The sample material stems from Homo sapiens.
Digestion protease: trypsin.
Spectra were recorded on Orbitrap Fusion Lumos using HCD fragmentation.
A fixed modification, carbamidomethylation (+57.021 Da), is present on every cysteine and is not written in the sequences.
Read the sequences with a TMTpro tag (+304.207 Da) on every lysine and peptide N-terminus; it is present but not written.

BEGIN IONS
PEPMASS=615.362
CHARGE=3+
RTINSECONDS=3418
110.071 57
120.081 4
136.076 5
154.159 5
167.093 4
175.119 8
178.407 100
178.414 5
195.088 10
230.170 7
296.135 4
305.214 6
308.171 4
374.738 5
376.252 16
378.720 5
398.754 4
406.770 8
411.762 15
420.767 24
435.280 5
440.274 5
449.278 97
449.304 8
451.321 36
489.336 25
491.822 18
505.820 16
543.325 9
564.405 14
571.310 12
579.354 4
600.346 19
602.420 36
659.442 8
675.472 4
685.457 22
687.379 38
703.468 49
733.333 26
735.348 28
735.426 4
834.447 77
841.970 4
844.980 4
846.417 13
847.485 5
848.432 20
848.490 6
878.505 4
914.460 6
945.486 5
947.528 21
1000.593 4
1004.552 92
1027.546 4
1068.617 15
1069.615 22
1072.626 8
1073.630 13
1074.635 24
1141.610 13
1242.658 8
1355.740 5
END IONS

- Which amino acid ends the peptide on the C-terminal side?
  R (arginine).

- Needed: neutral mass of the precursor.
  Neutral mass: 1843.064 Da; formula: (m/z − 1.00728) × 3.

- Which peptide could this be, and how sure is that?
  1. AILTHGIFSGPAISR (confidence 0.99)

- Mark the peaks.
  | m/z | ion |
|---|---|
| 449.278 | b6(2+) |
| 1004.552 | y10 |
| 834.447 | y8 |
| 110.071 | imm(H) |
| 703.468 | b4 |
| 687.379 | y7 |
| 602.420 | b3 |
| 489.336 | b2 |
| 420.767 | b5(2+) |
| 685.457 | b4-18 |
| 947.528 | y9 |
| 600.346 | y6 |
| 505.820 | b7(2+) |
| 376.252 | b1 |
| 411.762 | b5-18(2+) |
| 1141.610 | y11 |
| 571.310 | y11(2+) |
| 195.088 | internal HG |
| 543.325 | y5 |
| 1242.658 | y12 |
| 175.119 | y1 |
| 305.214 | cleaved tag |
| 440.274 | b6-18(2+) |
| 1355.740 | y13 |
| 579.354 | b8(2+) |
| 308.171 | internal HGI |
| 120.081 | imm(F) |
| 296.135 | internal THG |
| 735.426 | b12(2+) |
| 675.472 | a4 |
| 167.093 | internal HG-28 |

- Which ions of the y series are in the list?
  y1, y5, y6, y7, y8, y9, y10, y11, y12 and y13.

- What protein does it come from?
  Ribose-phosphate pyrophosphokinase 1 (PRPS1, P60891), residues 246 to 260 (other genes whose proteins hold it: 2).

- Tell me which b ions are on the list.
  b1, b2, b3, b4, b5, b6, b7, b8 and b12.